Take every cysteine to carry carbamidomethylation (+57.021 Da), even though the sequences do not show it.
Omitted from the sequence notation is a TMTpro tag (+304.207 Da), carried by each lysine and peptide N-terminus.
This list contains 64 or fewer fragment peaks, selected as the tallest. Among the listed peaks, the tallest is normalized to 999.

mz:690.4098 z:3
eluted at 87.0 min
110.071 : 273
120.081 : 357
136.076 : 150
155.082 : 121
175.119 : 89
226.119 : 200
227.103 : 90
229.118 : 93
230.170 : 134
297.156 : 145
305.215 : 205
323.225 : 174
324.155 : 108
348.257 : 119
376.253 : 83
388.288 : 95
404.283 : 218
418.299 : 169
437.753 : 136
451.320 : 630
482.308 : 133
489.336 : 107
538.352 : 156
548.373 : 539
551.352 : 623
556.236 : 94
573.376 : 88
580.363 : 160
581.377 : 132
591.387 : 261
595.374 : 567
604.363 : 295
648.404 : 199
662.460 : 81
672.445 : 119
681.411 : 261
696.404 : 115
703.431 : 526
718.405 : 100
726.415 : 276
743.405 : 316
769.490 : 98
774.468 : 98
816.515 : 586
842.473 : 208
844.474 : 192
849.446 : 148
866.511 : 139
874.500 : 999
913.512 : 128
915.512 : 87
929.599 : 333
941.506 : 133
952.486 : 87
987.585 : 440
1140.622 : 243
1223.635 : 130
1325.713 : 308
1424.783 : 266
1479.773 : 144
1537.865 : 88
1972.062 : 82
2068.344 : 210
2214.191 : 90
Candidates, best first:
1) IADVILPGAAYTEK	near certain, 99%
Mods: only the fixed ones
Formula: C83[13C]14H159N17[15N]4O27
Monoisotopic mass: 2068.2065 Da
Cleavages seen: 11 of 13
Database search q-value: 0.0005
Organism: Rattus norvegicus
Observed mass: 2068.208 Da
Termini: one end was not made by the enzyme
What each peak is:
110.071 : 273 "unknown"
120.081 : 357 "unknown"
136.076 : 150 "Y immonium"
155.082 : 121 "unknown"
175.119 : 89 "unknown"
226.119 : 200 "int(PGA)"
227.103 : 90 "unknown"
229.118 : 93 "unknown"
230.170 : 134 "unknown"
297.156 : 145 "int(PGAA)"
305.215 : 205 "cleaved tag"
323.225 : 174 "unknown"
324.155 : 108 "unknown"
348.257 : 119 "unknown"
376.253 : 83 "unknown"
388.288 : 95 "unknown"
404.283 : 218 "unknown"
418.299 : 169 "b1"
437.753 : 136 "unknown"
451.320 : 630 "y1"
482.308 : 133 "unknown"
489.336 : 107 "b2"
538.352 : 156 "unknown"
548.373 : 539 "unknown"
551.352 : 623 "unknown"
556.236 : 94 "unknown"
573.376 : 88 "unknown"
580.363 : 160 "y2"
581.377 : 132 "unknown"
591.387 : 261 "unknown"
595.374 : 567 "unknown"
604.363 : 295 "b3"
648.404 : 199 "unknown"
662.460 : 81 "unknown"
672.445 : 119 "unknown"
681.411 : 261 "y3"
696.404 : 115 "unknown"
703.431 : 526 "b4"
718.405 : 100 "unknown"
726.415 : 276 "unknown"
743.405 : 316 "unknown"
769.490 : 98 "unknown"
774.468 : 98 "unknown"
816.515 : 586 "b5"
842.473 : 208 "unknown"
844.474 : 192 "y4"
849.446 : 148 "unknown"
866.511 : 139 "unknown"
874.500 : 999 "unknown"
913.512 : 128 "unknown"
915.512 : 87 "y5"
929.599 : 333 "b6"
941.506 : 133 "unknown"
952.486 : 87 "unknown"
987.585 : 440 "unknown"
1140.622 : 243 "y8"
1223.635 : 130 "unknown"
1325.713 : 308 "unknown"
1424.783 : 266 "unknown"
1479.773 : 144 "unknown"
1537.865 : 88 "unknown"
1972.062 : 82 "unknown"
2068.344 : 210 "unknown"
2214.191 : 90 "unknown"

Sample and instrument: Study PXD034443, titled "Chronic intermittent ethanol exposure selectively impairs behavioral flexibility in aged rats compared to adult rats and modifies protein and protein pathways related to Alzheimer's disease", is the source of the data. The sample comes from Rattus norvegicus. Experimental condition: material: hippocampus; time: aged (70 weeks old at start); tmt mix: ethanol gavage and water gavage rats; fraction: 10. The peptides result from digestion with trypsin. Instrument for these spectra: Q Exactive HF.